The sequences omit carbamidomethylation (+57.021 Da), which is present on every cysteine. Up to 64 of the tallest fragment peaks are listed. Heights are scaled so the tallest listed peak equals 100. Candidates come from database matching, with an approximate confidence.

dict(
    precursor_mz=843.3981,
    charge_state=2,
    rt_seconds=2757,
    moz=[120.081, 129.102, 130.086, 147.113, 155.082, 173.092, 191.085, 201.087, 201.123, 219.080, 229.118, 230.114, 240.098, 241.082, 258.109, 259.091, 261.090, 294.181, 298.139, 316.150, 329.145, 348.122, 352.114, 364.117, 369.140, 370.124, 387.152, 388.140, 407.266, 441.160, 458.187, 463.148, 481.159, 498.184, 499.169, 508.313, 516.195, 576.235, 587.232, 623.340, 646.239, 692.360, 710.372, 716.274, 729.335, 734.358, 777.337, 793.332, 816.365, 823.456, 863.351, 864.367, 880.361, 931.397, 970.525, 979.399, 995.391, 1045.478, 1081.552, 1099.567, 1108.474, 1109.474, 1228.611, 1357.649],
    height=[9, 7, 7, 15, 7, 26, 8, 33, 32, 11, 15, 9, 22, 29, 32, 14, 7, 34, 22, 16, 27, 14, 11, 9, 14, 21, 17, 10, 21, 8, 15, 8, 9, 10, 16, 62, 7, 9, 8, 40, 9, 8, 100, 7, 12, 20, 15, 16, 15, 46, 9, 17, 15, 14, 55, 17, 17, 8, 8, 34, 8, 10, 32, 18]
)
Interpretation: AEQEEEFISN[Deamidated]TLFK
Conf.: 99%
Formula: C75H112N16O28
Error: -0.9 ppm
Share of listed intensity explained: 71%
Backbone bonds with an ion: 12 of 13
Source protein: Coiled-coil domain-containing protein 6 (CCDC6, Q16204)
Position in protein: 105-118
Observed mass: 1684.782 Da
Residues whose order the peaks leave open: A1-E2
Identified fragments:
y6 710.372
y4 508.313
y8 970.525
y7 823.456
y5 623.340
y9 1099.567
y2 294.181
b2 201.087
internal EQ 258.109
internal IS 201.123
y10 1228.611
internal EE-H2O 241.082
b3 329.145
a2 173.092
internal ISN[Deamidated]-H2O 298.139
internal EQ-H2O 240.098
y3 407.266
y12-H2O^2+ 734.358
y11 1357.649
internal EQE 387.152
internal ISN[Deamidated] 316.150
y1 147.113
b4 458.187
internal EE 259.091
internal EQE-H2O 369.140
immonium F 120.081
internal EQ-CO 230.114
b5 587.232
y9-H2O 1081.552
y6-H2O 692.360
b4-NH3 441.160
internal EQEE 516.195
y1-H2O 129.102
b6 716.274
y1-NH3 130.086

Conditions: The sample under study is from Homo sapiens. The digesting enzyme was trypsin. The peptide ions were fragmented by HCD.